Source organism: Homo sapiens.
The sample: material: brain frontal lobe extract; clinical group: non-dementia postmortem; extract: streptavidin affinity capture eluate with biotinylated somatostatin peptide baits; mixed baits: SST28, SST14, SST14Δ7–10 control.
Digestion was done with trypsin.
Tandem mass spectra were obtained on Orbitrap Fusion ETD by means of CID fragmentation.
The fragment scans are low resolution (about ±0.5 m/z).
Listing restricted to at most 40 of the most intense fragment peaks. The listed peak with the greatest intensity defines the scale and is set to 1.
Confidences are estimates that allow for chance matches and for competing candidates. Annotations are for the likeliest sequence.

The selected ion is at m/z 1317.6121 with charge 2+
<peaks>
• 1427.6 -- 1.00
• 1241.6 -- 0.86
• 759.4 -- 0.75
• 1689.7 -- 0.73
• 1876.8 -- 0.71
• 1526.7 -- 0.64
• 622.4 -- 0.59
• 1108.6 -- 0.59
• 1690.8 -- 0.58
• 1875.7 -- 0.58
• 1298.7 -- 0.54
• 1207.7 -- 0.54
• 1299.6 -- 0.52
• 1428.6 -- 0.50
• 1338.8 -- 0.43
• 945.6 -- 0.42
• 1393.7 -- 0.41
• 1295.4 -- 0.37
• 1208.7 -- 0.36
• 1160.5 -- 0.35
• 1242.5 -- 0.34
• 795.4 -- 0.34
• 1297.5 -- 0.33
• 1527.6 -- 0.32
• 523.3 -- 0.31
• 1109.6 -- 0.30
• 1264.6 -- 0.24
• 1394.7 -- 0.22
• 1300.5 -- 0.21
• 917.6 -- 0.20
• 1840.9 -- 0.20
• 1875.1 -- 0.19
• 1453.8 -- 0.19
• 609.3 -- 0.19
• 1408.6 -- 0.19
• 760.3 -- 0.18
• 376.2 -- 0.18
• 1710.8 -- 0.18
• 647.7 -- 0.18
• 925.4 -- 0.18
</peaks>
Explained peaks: 609.3: y5+, 795.4: y7+ +GE, 1241.6: y11+, 1427.6: y13+ +GE, 1526.7: y14+ +V, 1689.7: y15+ +Y, 1875.7: y16+ +W, 376.2: b1+ +(itraq8)-A, 523.3: b2+ +F, 622.4: b3+ +V, 759.4: b4+ +H, 945.6: b5+ +W, 1108.6: b6+ +Y, 1207.7: b7+ +V, 1264.6: b8+ +G, 1393.7: b9+ +E, 1710.8: b12+ +GME, 917.6: a5+, 760.3: b4+ isotope, 1109.6: b6+ isotope, 1208.7: b7+ isotope, 1242.5: y11+ isotope, 1394.7: b9+ isotope, 1428.6: y13+ isotope, 1527.6: y14+ isotope, 1690.8: y15+ isotope, 1876.8: y16+ isotope
Ranking:
1. (itraq8)-AFVHWYVGEGMEEGEFSEAR 0.99
Elemental formula: C112[13C]7H168N29[15N]O36S
Precursor error: -2.5 ppm
Order not fixed by the main ion series: G10-E12, G14-E15, F16-R20